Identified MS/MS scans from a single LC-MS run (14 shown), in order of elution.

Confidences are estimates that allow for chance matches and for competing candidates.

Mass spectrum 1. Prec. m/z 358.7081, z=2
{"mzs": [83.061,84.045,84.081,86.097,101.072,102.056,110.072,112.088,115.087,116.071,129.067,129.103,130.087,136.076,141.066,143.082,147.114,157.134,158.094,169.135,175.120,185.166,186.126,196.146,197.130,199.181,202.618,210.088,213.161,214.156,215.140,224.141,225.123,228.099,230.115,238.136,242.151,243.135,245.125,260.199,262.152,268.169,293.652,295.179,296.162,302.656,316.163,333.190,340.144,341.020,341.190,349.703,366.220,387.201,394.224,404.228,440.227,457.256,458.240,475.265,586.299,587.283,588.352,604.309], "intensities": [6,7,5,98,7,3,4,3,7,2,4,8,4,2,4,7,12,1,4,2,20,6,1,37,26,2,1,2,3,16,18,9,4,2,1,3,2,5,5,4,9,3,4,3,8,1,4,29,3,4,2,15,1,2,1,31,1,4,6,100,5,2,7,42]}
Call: QLAAASR, 99%
Mods: none
Error: +5.5 ppm
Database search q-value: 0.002
Annotation: 475.265 y5; 86.097 imm(L/I); 404.228 y4; 333.190 y3; 175.120 y1; 214.156 a2; 349.703 prec-H2O^2; 224.141 b2-H2O; 262.152 y2; 296.162 b3-NH3; 115.087 internal-AA-CO; 101.072 a1; 588.352 y6; 143.082 internal-AA; 84.045 imm(Q-NH3); 458.240 y5-NH3; 245.125 y2-NH3; 316.163 y3-NH3; 158.094 y1-NH3; 457.256 y5-H2O; 225.123 b2-NH3; 112.088 imm(R-NH3); 295.179 b3-H2O; 238.136 y5^2; 387.201 y4-NH3; 242.151 b2; 366.220 b4-H2O; 202.618 y4^2; 230.115 internal-AAS

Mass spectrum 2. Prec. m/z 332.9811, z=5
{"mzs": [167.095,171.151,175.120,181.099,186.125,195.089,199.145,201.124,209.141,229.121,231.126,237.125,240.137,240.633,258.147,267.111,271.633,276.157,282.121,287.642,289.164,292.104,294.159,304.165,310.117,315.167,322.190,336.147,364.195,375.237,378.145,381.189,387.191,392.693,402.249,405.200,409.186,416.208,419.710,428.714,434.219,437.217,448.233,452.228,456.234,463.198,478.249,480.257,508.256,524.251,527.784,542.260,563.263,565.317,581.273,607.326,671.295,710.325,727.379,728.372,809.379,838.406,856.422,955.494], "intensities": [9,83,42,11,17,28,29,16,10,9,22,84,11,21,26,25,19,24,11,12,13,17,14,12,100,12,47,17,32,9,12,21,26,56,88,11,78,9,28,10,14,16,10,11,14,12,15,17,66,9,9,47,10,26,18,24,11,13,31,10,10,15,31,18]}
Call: VVDGHVVVEGKHEEK, 99%
Mods: none
Error: +6.7 ppm
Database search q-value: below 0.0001
Annotation: 310.117 internal-DGH; 171.151 a2; 409.186 internal-VDGH; 508.256 b5; 542.260 y4; 364.195 y6^2; 856.422 y7; 727.379 y6; 199.145 b2; 419.710 y7-H2O^2; 387.191 y3-H2O; 258.147 y2-H2O; 607.326 b6; 276.157 y2; 271.633 y4^2; 955.494 y8; 480.257 a5; 838.406 y7-H2O; 478.249 y8^2; 294.159 internal-GHV; 315.167 internal-EGK; 304.165 b6^2; 405.200 y3; 452.228 internal-EGKH; 428.714 y7^2; 527.784 y9^2; 524.251 y4-H2O

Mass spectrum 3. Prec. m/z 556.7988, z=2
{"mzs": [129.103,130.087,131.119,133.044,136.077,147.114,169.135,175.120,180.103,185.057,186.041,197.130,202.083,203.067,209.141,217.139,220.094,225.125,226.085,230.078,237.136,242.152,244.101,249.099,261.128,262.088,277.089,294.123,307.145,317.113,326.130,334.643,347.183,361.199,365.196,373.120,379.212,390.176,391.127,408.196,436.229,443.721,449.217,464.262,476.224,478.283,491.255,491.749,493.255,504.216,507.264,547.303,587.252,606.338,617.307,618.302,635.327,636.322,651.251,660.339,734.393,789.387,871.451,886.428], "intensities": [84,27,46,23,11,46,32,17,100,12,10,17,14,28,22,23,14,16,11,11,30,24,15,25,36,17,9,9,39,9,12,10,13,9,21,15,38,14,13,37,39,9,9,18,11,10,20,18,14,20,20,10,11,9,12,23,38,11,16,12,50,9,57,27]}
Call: IQHVQVTC[Carbamidomethyl]K, 99%
Mods: carbamidomethylation on C8
Error: +2.0 ppm
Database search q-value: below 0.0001
Annotation: 129.103 y1-H2O; 871.451 y7; 734.393 y6; 147.114 y1; 307.145 y2; 436.229 y7^2; 635.327 y5; 379.212 b3; 408.196 y3; 130.087 y1-NH3; 242.152 b2; 133.044 imm(C(cam)); 618.302 y5-NH3; 365.196 internal-QHV; 491.255 y8-H2O^2; 507.264 y4; 464.262 internal-HVQV; 491.749 y8-NH3^2; 225.125 b2-NH3; 493.255 internal-QHVQ; 617.307 y5-H2O; 478.283 b4; 606.338 b5; 361.199 b3-H2O

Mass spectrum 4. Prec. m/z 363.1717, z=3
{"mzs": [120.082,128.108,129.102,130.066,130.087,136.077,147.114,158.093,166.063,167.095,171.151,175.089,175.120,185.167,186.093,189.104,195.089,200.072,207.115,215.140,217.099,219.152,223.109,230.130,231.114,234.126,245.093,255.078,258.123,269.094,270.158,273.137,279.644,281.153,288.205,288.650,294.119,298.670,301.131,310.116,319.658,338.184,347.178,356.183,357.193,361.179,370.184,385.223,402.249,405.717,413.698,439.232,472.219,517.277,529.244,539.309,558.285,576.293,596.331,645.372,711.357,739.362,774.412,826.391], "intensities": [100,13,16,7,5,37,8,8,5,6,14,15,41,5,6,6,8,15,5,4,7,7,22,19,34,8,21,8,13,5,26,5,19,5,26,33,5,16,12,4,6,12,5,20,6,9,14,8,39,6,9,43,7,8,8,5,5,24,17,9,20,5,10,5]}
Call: NFSYHTYR, 99%
Mods: none
Error: +4.6 ppm
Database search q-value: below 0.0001
Annotation: 120.082 imm(F); 439.232 y3; 175.120 y1; 136.077 imm(Y); 288.650 y4^2; 576.293 y4; 245.093 b2-NH3; 279.644 y4-H2O^2; 370.184 y5^2; 338.184 y2; 301.131 internal-YH; 413.698 y6^2; 361.179 y5-H2O^2; 158.093 y1-NH3; 234.126 a2; 273.137 internal-YH-CO; 826.391 y6; 558.285 y4-H2O; 739.362 y5

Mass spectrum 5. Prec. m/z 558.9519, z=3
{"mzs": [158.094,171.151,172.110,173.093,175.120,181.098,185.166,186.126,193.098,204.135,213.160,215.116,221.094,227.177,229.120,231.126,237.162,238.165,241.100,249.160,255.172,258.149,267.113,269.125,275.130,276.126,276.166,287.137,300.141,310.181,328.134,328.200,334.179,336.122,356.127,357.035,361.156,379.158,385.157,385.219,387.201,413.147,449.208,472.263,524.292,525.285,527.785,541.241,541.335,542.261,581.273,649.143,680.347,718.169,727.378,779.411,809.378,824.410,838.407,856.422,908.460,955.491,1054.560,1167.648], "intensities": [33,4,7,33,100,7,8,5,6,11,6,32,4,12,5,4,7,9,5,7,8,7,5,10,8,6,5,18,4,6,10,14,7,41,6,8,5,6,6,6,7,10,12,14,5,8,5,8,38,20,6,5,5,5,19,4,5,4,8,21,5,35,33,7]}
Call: TADGYIVVEGKHEEK, 99%
Mods: none
Error: +4.7 ppm
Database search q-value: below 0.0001
Annotation: 336.122 internal-DGY; 955.491 y8; 173.093 b2; 1054.560 y9; 856.422 y7; 542.261 y4; 727.378 y6; 449.208 internal-DGYI; 838.407 y7-H2O; 1167.648 y10; 334.179 internal-GYI; 258.149 y2-H2O; 527.785 y9^2

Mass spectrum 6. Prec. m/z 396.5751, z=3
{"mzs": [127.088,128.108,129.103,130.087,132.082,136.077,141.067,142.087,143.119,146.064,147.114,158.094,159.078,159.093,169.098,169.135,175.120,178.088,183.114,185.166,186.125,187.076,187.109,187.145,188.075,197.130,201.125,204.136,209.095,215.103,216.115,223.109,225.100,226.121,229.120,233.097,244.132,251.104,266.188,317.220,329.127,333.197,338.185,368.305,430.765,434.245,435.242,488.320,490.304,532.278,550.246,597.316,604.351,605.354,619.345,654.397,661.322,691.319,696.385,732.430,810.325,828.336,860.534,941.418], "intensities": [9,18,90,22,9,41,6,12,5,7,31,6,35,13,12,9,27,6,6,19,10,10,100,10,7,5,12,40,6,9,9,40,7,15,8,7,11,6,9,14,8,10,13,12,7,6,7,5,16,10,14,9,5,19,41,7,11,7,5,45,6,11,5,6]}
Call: IVDKLETTLR, 99%
Mods: none
Error: +9.5 ppm
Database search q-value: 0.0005
Annotation: 732.430 y6; 619.345 y5; 175.120 y1; 185.166 a2; 490.304 y4; 186.125 y3-H2O^2; 430.765 y7^2; 158.094 y1-NH3; 860.534 y7

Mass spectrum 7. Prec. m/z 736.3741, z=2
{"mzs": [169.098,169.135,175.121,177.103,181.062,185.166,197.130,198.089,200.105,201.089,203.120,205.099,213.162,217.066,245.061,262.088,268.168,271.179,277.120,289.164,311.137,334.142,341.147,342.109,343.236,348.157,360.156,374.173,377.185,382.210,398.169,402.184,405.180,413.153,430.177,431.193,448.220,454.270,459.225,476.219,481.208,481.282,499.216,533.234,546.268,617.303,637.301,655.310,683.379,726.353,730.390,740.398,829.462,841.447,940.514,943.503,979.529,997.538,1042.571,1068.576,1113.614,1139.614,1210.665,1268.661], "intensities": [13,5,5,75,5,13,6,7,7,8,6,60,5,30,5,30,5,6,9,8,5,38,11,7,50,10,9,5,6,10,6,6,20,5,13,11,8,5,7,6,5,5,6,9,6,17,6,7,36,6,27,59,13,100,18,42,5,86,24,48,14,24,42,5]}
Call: M[Oxidation]NPAVNVLAQENR, 99%
Mods: oxidation on M1
Error: +5.9 ppm
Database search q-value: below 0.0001
Annotation: 1210.665 y11; 943.503 y8; 262.088 b2; 730.390 y6; 1042.571 y9; 617.303 y5; 1113.614 y10; 829.462 y7; 430.177 b4; 382.210 internal-NPAV; 289.164 y2; 198.089 b2-CH4SO; 546.268 y4; 402.184 a4; 413.153 b4-NH3; 245.061 b2-NH3; 268.168 internal-PAV; 175.121 y1; 481.282 internal-PAVNV
Likely also present: GFEAAGVTGPGGEPVK/2 at m/z 736.88, with 205.099 b2; 334.142 b3; 343.236 y3; 405.180 b4; 476.219 b5; 683.379 y7; 740.398 y8; 841.447 y9; 940.514 y10; 997.538 y11; 1068.576 y12; 1139.614 y13; 1268.661 y14

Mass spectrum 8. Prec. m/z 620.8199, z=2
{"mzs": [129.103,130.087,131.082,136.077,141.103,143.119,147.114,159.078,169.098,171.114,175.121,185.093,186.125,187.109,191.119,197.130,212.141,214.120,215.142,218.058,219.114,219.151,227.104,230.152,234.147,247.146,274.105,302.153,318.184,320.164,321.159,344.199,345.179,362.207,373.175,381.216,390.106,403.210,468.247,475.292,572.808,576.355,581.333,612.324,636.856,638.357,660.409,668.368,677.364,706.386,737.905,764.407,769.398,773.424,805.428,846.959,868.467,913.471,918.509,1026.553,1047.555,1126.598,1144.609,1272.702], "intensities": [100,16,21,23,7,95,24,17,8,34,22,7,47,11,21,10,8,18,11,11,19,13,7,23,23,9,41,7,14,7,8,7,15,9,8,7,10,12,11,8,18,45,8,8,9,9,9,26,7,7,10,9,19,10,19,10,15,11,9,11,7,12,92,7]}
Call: SADVVMYIQSK, 99%
Mods: none
Error: +6.7 ppm
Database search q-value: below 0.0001
Annotation: 129.103 y1-H2O; 274.105 b3; 147.114 y1; 234.147 y2; 136.077 imm(Y); 131.082 a2; 769.398 y6; 159.078 b2; 130.087 y1-NH3; 868.467 y7; 345.179 y3-NH3; 638.357 y5; 362.207 y3; 373.175 b4; 475.292 y4; 344.199 y3-H2O

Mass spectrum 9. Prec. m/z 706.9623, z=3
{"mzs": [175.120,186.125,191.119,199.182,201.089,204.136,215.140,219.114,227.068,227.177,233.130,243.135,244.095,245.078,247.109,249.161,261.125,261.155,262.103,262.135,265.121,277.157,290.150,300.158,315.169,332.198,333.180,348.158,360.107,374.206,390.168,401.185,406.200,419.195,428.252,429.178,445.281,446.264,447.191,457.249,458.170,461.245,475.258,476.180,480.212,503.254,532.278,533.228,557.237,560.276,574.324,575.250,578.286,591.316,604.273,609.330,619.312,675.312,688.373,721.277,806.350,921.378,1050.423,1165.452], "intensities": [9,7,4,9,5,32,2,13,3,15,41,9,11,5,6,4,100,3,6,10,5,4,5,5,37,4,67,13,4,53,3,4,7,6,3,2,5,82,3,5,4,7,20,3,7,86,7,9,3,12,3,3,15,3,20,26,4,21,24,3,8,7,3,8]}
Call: EYNSVM[Oxidation]TLDEDMAANEDR, 90%
Mods: oxidation on M6
Error: +6.3 ppm
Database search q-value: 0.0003
Annotation: 675.312 y6; 604.273 y5; 175.120 y1; 806.350 y7; 1165.452 y10; 921.378 y8; 419.195 y3; 265.121 a2; 290.150 y2; 401.185 y3-H2O; 575.250 b5-H2O; 476.180 b4-H2O; 1050.423 y9

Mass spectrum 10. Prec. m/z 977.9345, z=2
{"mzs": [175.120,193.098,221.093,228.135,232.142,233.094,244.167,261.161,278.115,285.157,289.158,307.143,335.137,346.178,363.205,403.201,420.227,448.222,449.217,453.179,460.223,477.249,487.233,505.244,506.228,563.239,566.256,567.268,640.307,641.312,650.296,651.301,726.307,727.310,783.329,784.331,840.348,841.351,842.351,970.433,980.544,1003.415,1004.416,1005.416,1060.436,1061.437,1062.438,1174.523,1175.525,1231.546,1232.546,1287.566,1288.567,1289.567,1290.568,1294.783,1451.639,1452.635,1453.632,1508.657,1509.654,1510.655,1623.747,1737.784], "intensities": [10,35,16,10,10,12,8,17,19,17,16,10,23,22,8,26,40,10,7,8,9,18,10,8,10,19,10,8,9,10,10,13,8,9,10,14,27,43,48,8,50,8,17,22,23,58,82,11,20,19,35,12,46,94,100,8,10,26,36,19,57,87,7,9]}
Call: GYGGLGYGGLGYGGYGGGC[Carbamidomethyl]GR, 99%
Mods: carbamidomethylation on C19
Error: +6.0 ppm
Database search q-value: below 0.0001
Annotation: 420.227 a5; 193.098 a2; 840.348 y9; 335.137 b4; 1060.436 y11; 563.239 y6; 278.115 b3; 477.249 a6; 221.093 b2; 1287.566 y14; 307.143 a4; 448.222 b5; 232.142 y2; 487.233 b6-H2O; 650.296 b7-H2O; 175.120 y1; 783.329 y8; 1003.415 y10; 505.244 b6; 726.307 y7

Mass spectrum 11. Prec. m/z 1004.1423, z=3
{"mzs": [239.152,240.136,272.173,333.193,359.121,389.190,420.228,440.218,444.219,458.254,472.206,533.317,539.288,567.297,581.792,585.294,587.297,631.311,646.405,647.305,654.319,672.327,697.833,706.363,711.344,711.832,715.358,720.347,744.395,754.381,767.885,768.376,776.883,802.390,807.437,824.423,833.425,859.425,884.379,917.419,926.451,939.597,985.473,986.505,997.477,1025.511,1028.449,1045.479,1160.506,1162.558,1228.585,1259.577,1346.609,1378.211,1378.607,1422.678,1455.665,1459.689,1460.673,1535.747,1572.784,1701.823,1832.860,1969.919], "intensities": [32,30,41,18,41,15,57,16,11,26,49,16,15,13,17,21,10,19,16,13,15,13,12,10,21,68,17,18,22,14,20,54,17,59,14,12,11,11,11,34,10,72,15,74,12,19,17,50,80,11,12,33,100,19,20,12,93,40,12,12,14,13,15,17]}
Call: [Gln->pyro-Glu]-QKAEVYSHVHM[Oxidation]ELISVDQDSGAEWPR, 99%
Mods: cyclisation to pyroglutamate on the N-terminus and oxidation on M11
Error: +4.1 ppm
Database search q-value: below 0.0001
Annotation: 1346.609 y12; 1160.506 y10; 802.390 y7; 1045.479 y9; 272.173 y2; 359.121 internal-DQD; 1459.689 y13; 917.419 y8; 1259.577 y11; 240.136 b2; 458.254 y3; 1025.511 b9; 581.792 b10^2; 1028.449 y9-NH3; 715.358 y6; 440.218 b4; 539.288 b5; 1572.784 y14; 1701.823 y15; 587.297 y4; 926.451 b8

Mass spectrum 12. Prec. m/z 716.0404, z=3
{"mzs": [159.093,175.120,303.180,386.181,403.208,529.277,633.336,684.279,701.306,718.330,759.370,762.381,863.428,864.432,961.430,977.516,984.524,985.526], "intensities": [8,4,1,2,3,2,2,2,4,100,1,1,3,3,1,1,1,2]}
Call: FLSHSTTPLWLTETTQQR, 90%
Mods: none
Error: +6.5 ppm
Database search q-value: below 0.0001
Annotation: 159.093 imm(W); 175.120 y1; 863.428 y7; 633.336 y5; 762.381 y6; 984.524 b9; 303.180 y2

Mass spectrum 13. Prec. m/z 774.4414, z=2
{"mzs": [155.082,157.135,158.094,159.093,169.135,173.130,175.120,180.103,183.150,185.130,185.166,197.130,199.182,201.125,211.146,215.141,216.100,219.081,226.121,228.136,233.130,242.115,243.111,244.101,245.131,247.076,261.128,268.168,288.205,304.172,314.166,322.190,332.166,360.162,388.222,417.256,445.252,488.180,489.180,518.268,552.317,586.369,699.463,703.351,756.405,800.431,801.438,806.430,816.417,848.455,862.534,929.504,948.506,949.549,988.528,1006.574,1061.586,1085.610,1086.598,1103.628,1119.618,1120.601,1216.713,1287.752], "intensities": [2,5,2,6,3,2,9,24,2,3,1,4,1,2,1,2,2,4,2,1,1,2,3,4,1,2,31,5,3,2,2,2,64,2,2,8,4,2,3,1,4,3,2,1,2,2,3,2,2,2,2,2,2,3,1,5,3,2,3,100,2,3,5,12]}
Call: LM[Oxidation]ALPGSYIGQILR, 99%
Mods: oxidation on M2
Error: +9.1 ppm
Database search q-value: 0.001
Annotation: 1103.628 y10; 332.166 b3; 261.128 b2; 1287.752 y12; 175.120 y1; 417.256 a4; 1006.574 y9; 268.168 b3-CH4SO; 157.135 internal-AL-CO; 1216.713 y11; 197.130 b2-CH4SO; 552.317 y10^2; 445.252 b4; 219.081 internal-M[Oxidation]A; 185.130 internal-AL; 586.369 y5; 1086.598 y10-NH3; 288.205 y2; 949.549 y8; 242.115 internal-PGS; 699.463 y6; 304.172 a3; 1085.610 y10-H2O; 183.150 internal-LP-CO; 155.082 internal-PG; 158.094 y1-NH3; 518.268 internal-PGSYI; 211.146 internal-LP

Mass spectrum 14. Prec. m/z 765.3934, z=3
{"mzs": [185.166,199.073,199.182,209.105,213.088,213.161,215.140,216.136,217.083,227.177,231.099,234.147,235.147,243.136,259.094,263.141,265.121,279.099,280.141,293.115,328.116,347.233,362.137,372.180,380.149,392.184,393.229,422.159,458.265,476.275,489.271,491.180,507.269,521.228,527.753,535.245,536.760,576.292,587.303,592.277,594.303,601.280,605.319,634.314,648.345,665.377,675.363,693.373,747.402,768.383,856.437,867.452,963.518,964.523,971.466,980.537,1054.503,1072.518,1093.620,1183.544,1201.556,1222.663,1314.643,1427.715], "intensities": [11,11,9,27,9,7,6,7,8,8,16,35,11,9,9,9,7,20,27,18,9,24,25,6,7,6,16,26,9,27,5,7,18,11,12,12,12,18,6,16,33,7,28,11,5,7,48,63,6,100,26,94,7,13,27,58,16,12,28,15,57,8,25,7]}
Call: AHAINSVYDTELLVYEELSK, 99%
Mods: none
Error: +4.6 ppm
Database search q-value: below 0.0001
Annotation: 768.383 y6; 867.452 y7; 693.373 b7; 980.537 y8; 1201.556 b11; 675.363 b7-H2O; 234.147 y2; 594.303 b6; 605.319 y5; 1093.620 y9; 280.141 b3; 209.105 b2; 971.466 b9; 476.275 y4; 422.159 internal-YEE; 856.437 b8; 362.137 internal-YDT-H2O; 1314.643 b12; 347.233 y3; 279.099 internal-YD; 293.115 internal-YE; 576.292 b6-H2O; 507.269 b5; 1054.503 b10-H2O; 393.229 b4; 592.277 b11-H2O^2; 231.099 internal-TE; 1183.544 b11-H2O; 536.760 b10^2; 1072.518 b10; 535.245 internal-YEEL; 527.753 b10-H2O^2; 185.166 internal-LV-CO; 235.147 internal-VY-CO; 521.228 internal-VYEE; 199.073 internal-DT-H2O; 243.136 internal-EL; 263.141 internal-VY; 458.265 y4-H2O; 213.088 internal-TE-H2O; 199.182 internal-LL-CO; 259.094 internal-EE; 227.177 internal-LL; 1222.663 y10; 217.083 internal-DT; 380.149 internal-YDT; 601.280 b11^2; 665.377 a7; 963.518 y8-NH3; 1427.715 b13; 216.136 y2-H2O; 265.121 internal-YE-CO; 213.161 internal-LV; 215.140 internal-EL-CO; 587.303 y5-H2O; 372.180 internal-EEL; 392.184 internal-VYE

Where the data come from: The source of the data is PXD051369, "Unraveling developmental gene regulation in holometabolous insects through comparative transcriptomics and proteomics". The biological material was derived from Bombyx mori. Sample details: material: whole animal; time: egg, freshly laid (white); stage: egg. The digestion used trypsin. Fragment spectra were generated by HCD and measured on Orbitrap Exploris 480.